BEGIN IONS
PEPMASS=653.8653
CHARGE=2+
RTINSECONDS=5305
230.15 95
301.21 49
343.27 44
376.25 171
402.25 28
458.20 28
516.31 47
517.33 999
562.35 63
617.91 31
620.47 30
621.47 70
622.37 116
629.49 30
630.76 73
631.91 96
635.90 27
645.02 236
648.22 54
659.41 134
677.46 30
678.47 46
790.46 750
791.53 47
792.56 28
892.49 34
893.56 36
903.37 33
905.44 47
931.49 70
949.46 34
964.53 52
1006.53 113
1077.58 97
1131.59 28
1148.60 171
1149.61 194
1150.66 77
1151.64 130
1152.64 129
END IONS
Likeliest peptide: (+229.16)-ATDMPWK(+229.16) - confident
Molecular formula: C54[13C]8H97N11[15N]2O15S
Theoretical neutral mass: 1305.7157 Da
Mass error: +0.3 ppm
Backbone bonds with an ion: 6 of 6
Source protein: Serine/threonine-protein kinase MRCK alpha (CDC42BPA, Q5VT25)
Position in protein: 861-867
Measured neutral mass: 1305.716 Da
What each peak is:
ion	m/z
b1	301.21
y1	376.25
b2	402.25
b3	517.33
y2	562.35
prec-H2O^2+	645.02
b4	648.22
y3	659.41
y4	790.46
y4 isotope	791.53
a6	903.37
y5	905.44
b6	931.49
y6	1006.53

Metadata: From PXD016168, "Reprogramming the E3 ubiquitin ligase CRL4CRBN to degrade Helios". Organism(s): Homo sapiens. Experimental condition: run type: fraction series; strain: Jurkat; material: cells; health: T-cell acute lymphoblastic leukemia cell line; time: 4 hours; tmt channels: vehicle (DMSO) x3, ALV1 1 µM, ALV2 1 µM; fraction: 7. Digestion of the proteins employed trypsin. Instrument used: Orbitrap Fusion Lumos. Fragmentation used: CID. Fragments were measured at unit resolution, so match them within 0.5 m/z.